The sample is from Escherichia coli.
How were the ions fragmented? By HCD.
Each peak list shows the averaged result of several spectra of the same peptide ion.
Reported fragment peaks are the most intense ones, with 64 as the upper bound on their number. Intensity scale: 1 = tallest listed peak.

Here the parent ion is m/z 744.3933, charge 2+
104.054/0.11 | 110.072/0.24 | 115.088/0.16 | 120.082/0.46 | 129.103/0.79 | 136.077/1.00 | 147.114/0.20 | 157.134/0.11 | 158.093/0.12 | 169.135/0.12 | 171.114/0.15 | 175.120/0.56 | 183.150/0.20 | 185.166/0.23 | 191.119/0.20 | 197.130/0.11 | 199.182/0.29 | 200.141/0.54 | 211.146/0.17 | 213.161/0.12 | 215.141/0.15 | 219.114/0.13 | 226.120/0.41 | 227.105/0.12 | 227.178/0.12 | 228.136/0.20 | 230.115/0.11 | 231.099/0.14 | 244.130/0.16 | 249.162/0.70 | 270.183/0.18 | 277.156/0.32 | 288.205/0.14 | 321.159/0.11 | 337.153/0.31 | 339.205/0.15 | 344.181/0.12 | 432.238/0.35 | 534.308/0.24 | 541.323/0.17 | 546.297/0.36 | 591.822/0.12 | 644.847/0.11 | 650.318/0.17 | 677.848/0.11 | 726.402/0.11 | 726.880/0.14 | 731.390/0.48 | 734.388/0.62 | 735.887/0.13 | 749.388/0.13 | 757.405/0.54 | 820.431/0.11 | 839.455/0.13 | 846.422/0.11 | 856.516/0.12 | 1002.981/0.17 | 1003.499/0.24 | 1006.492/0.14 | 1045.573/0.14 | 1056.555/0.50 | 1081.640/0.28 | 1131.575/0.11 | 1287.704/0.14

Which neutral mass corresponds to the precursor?
1486.772 Da, obtained as 2 × (m/z − 1.00728).

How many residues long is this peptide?
12 residues in total.

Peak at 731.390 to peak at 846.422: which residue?
Spacing 115.032 -> aspartate (D), residue mass 115.027.

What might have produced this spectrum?
AFGRPLDFVFYR
Reliability: 0.99

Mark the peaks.
mz,ion
120.082,imm F
136.077,imm Y
158.093,y1-NH3
175.120,y1
191.119,a2
219.114,b2
321.159,y2-NH3
432.238,b4
731.390,y5
735.887,parent-NH3++
757.405,b7
846.422,y6
1056.555,y8

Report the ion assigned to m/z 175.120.
The ion at m/z 175.120 is y1, corresponding to the last residue (R), charge 1+.

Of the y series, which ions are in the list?
y1, y5, y6 and y8.

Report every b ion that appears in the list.
b2, b4 and b7.

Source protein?
UPF0294 protein YafD (yafD, P0A8U2), residues 224 to 235.